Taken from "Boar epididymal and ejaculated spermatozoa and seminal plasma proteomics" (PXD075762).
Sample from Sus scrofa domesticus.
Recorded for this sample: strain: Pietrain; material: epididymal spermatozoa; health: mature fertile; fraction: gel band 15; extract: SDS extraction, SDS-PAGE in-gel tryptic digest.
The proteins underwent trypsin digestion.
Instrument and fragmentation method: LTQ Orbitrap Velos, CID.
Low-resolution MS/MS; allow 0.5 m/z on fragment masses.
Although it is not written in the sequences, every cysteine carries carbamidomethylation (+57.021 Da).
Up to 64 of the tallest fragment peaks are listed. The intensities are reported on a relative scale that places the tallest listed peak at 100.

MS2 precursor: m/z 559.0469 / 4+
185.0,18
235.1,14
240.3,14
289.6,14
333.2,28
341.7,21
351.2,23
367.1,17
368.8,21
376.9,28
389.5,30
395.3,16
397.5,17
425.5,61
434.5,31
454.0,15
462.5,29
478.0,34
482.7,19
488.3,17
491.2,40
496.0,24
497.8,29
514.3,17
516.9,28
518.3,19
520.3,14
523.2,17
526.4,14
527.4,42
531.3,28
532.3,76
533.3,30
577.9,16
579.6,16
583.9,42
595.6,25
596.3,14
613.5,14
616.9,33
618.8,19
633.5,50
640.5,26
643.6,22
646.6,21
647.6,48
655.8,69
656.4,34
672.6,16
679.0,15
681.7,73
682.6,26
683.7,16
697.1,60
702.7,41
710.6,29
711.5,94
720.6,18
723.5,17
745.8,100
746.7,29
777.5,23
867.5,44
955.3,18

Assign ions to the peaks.
532.3 = y5 | 633.5 = y6 | 867.5 = y8 | 434.5 = y8²⁺ | 478.0 = y9²⁺ | 527.4 = y10²⁺ | 583.9 = y11²⁺ | 655.8 = y13²⁺ | 702.7 = y20³⁺ | 341.7 = b6²⁺ | 462.5 = b8²⁺ | 491.2 = b9²⁺ | 640.5 = b12²⁺ | 514.3 = y5-H2O | 240.3 = b2-H2O | 777.5 = b7-H2O | 518.3 = y15³⁺ or y10-H2O²⁺ | 533.3 = y5 iso1

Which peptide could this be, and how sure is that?
KESIHSIQGSIVSPHTAATNR - almost certain, 99%

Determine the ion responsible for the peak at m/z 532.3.
The peak at m/z 532.3 is the ion y5, which here means the last 5 residues (AATNR), charge 1+.

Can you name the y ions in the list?
y5, y6, y8, y9, y10, y11, y13 and y20.

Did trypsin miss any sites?
The number of missed sites is 1: after K1.